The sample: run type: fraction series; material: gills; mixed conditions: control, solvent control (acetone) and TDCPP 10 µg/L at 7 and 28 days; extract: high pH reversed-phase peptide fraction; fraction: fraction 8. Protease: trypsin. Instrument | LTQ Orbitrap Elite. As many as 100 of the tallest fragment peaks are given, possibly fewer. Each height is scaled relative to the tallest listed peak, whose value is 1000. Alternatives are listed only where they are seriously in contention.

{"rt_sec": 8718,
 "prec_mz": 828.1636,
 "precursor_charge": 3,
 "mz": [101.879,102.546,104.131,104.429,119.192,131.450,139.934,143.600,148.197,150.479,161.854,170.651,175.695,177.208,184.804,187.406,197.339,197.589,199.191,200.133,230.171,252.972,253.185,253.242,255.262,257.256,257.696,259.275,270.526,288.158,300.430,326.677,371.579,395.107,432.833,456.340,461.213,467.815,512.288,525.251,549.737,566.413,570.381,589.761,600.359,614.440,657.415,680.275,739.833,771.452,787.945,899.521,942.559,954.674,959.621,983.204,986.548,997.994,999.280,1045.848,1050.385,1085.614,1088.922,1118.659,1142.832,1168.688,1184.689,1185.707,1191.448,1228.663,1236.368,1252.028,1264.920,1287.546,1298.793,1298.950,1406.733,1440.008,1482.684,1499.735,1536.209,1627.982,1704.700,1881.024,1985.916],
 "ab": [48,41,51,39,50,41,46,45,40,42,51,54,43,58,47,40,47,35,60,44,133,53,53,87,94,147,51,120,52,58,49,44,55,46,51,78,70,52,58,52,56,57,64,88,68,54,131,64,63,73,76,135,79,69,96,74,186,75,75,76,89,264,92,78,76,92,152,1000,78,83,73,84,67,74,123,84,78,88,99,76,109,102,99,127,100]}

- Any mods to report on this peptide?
  The answer is yes: a TMT 6/10/11-plex tag on the N-terminus and a TMT 6/10/11-plex tag on K17.

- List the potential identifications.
  [TMT6plex]-ILNSNQSVVIPEGLTGK[TMT6plex]VR (prob. 99%)

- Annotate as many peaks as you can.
  959.62 → y7
1185.71 → y9
1298.79 → y10
456.34 → b2
570.38 → b3
657.42 → b4
771.45 → b5
899.52 → b6
986.55 → b7
1085.61 → b8
1184.69 → b9
1168.69 → y9-NH3
230.17 → whole tag

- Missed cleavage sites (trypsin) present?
  Missed cleavages: 1; C-terminal to K17.

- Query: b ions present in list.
  b2, b3, b4, b5, b6, b7, b8 and b9.